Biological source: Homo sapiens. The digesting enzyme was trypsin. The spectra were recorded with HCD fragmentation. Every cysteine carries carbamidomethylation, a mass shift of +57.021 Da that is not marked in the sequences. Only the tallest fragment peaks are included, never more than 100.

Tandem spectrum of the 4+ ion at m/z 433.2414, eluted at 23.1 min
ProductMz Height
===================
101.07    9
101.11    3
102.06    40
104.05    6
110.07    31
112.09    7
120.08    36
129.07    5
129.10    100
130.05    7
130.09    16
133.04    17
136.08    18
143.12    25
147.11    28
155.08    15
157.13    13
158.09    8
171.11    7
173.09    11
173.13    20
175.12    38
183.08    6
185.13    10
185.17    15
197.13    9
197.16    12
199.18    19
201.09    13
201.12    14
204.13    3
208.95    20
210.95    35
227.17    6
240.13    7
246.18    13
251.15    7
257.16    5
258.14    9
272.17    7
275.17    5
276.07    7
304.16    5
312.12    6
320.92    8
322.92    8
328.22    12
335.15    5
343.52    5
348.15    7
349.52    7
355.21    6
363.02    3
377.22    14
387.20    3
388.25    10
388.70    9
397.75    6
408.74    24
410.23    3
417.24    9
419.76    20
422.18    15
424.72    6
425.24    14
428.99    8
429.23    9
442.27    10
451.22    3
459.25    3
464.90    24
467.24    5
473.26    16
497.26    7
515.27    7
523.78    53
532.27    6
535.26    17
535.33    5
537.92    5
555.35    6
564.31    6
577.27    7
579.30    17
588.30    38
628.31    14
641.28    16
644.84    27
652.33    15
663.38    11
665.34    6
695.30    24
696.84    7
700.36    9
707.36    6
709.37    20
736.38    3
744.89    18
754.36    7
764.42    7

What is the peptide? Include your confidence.
#1 KIAELETEKRDLER: firm

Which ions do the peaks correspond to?
y1 175.12, y2 304.16, y3 417.24, y4 532.27, y6++ 408.74, y7++ 473.26, y8++ 523.78, y8+++ 349.52, y9++ 588.30, y10++ 644.84, y11++ 709.37, y12++ 744.89, b4 442.27, b5 555.35, y1-NH3 158.09, y8-NH3++ 515.27, y9-H2O++ 579.30, y11-H2O++ 700.36, y12-NH3++ 736.38, b4-NH3 425.24, a1 101.11, precursor-NH3++++ 428.99, imm. E 102.06, imm. R-NH3 112.09, precursor-NH3++++ iso1 429.23

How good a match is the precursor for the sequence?
The deviation from the calculated m/z of 433.2415 is -0.3 ppm.

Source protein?
Axonemal dynein light intermediate polypeptide 1 (DNALI1, O14645), residues 192 to 205.

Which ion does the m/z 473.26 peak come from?
The peak at m/z 473.26 belongs to y7++, i.e. the last 7 residues (EKRDLER), charge 2+.

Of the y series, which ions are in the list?
y1, y2, y3, y4, y6, y7, y8, y9, y10, y11 and y12.